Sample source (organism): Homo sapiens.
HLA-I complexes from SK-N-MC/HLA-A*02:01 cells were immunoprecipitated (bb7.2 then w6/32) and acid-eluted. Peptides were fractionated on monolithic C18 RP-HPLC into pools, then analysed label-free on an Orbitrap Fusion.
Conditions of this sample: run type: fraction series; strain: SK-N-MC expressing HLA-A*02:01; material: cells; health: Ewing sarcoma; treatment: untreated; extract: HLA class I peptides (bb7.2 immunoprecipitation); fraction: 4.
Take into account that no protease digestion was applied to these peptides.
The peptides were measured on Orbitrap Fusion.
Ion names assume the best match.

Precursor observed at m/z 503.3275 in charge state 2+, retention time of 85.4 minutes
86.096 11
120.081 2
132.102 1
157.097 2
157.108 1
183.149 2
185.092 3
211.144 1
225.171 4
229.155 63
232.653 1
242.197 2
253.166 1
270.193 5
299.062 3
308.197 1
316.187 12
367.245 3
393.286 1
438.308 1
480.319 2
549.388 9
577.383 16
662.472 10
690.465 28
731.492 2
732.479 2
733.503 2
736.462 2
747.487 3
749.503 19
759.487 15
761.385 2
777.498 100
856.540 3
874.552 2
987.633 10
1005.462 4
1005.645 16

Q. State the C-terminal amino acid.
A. Leucine or isoleucine (L/I).

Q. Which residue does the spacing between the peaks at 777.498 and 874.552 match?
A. The spacing of 97.054 matches proline (P), whose residue mass is 97.053.

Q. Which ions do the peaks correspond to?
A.
132.10	y1 +L
229.16	y2 +P
316.19	y3 +S
736.46	y7
270.19	b2 +RL
367.25	b3 +P
232.65	b4++ +P
577.38	b5 +L
690.47	b6 +L
777.50	b7 +S
874.55	b8 +P
211.14	y2-H2O
253.17	b2-NH3
759.49	b7-H2O
856.54	b8-H2O
242.20	a2
549.39	a5
662.47	a6
749.50	a7
1005.65	precursor
157.10	internal SP-CO
185.09	internal SP
308.20	internal LPP
86.10	immonium L/I

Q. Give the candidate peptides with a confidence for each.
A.
1. RLPPLLSPL, 0.99

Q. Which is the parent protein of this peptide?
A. Podocalyxin-like protein 2 (PODXL2, Q9NZ53), residues 9 to 17.

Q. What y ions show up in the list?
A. y1, y2, y3 and y7.

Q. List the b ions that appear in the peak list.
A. b2, b3, b4, b5, b6, b7 and b8.

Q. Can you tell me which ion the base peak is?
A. Ion b7 is the peak at m/z 777.498: the first 7 residues (RLPPLLS), charge 1+.